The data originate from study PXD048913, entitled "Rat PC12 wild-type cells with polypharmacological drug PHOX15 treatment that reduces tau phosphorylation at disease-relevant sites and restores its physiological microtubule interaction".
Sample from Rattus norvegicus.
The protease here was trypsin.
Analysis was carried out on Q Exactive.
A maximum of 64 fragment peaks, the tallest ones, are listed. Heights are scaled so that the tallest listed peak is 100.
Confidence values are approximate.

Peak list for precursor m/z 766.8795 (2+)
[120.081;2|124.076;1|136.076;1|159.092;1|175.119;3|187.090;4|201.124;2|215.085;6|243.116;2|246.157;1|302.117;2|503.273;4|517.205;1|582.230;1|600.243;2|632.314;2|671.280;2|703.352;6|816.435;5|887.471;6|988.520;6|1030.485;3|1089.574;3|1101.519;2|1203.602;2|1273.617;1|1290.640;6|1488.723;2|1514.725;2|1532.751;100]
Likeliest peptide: EQMKIEAAERGDR
Chance of being right: 90%
Mods: none | Elemental formula: C61H105N21O23S | Error: +2.1 ppm | Explained intensity: 65% | Backbone bonds with an ion: 4 of 12 | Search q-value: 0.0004 | Measured neutral mass: 1531.744 Da
Interpreted peaks:
[120.081;2 = unassigned|124.076;1 = unassigned|136.076;1 = unassigned|159.092;1 = unassigned|175.119;3 = y1|187.090;4 = unassigned|201.124;2 = unassigned|215.085;6 = unassigned|243.116;2 = unassigned|246.157;1 = unassigned|302.117;2 = unassigned|503.273;4 = y4|517.205;1 = unassigned|582.230;1 = unassigned|600.243;2 = unassigned|632.314;2 = y5|671.280;2 = unassigned|703.352;6 = y6|816.435;5 = unassigned|887.471;6 = unassigned|988.520;6 = unassigned|1030.485;3 = b9|1089.574;3 = unassigned|1101.519;2 = unassigned|1203.602;2 = unassigned|1273.617;1 = unassigned|1290.640;6 = unassigned|1488.723;2 = unassigned|1514.725;2 = unassigned|1532.751;100 = precursor]